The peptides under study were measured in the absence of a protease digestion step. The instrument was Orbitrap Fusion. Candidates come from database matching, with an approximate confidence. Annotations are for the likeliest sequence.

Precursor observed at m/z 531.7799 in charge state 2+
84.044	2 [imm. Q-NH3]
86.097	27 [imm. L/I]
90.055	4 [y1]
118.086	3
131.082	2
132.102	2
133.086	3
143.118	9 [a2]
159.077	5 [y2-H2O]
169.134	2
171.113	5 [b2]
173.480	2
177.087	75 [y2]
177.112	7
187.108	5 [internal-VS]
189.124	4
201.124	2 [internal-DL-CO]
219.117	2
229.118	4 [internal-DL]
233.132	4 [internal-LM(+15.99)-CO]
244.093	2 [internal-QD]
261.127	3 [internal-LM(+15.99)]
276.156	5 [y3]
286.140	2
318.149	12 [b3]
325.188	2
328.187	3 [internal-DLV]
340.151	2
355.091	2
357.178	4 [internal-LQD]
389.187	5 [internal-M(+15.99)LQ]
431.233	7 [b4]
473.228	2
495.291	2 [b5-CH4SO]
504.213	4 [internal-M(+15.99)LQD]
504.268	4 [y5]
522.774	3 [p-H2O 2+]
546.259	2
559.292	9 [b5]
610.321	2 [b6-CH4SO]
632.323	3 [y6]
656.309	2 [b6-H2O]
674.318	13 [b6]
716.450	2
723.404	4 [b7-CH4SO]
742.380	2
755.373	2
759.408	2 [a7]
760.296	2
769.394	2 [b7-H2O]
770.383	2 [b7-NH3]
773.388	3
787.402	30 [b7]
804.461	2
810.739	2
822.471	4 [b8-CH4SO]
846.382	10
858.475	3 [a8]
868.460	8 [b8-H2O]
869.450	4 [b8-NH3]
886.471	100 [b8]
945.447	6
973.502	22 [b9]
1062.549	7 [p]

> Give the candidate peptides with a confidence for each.
GLM(+15.99)LQDLVSA
Chance of being right: 99%

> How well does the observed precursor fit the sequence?
That is an error of +2.4 ppm, since the calculated m/z is 531.7786.

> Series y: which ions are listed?
y1, y2, y3, y5 and y6.

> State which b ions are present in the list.
b2, b3, b4, b5, b6, b7, b8 and b9.